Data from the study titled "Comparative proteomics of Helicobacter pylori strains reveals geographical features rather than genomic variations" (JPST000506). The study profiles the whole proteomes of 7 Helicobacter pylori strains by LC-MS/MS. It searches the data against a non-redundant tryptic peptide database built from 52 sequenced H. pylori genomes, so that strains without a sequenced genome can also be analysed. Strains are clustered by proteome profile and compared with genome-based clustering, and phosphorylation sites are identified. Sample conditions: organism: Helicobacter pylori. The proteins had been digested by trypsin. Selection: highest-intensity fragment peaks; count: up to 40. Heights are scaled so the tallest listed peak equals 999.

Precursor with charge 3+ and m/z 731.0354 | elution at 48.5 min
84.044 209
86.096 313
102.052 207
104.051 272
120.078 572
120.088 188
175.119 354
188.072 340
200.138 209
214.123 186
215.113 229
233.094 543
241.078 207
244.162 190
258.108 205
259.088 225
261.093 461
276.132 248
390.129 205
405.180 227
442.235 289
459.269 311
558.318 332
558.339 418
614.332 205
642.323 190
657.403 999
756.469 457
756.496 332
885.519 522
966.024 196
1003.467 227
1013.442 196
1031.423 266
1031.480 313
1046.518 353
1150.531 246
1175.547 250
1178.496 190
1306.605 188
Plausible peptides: {"MEEINREEFQEVVVNIGR": 0.99}
Chemical formula: C93H151N27O32S
Mass error: +4.8 ppm
Matched intensity: 69%
Cleavages seen: 10 of 17
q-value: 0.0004
Protein match: Small ribosomal subunit protein uS5 (rpsE, P66572)
Neutral mass: 2190.084 Da
Order not shown by the fragments: M1-E2, I4-E8, N15-G17
Fragment matches: 657.403 = y(6) | 120.078 = F immonium | 233.094 = a(2) | 885.519 = y(8) | 261.093 = b(2) | 756.469 = y(7) | 558.339 = y(5) | 175.119 = y(1) | 86.096 = L/I immonium | 459.269 = y(4) | 442.235 = y(4)-NH3 | 104.051 = M immonium | 1031.423 = b(8) | 276.132 = FQ internal | 1150.531 = a(9) | 215.113 = y(2)-NH3 | 405.180 = EFQ internal | 84.044 = E-H2O immonium | 258.108 = QE internal | 390.129 = b(3) | 966.024 = y(16) 2+ | 1013.442 = b(8)-H2O | 1178.496 = b(9) | 1306.605 = b(10) | 214.123 = VN internal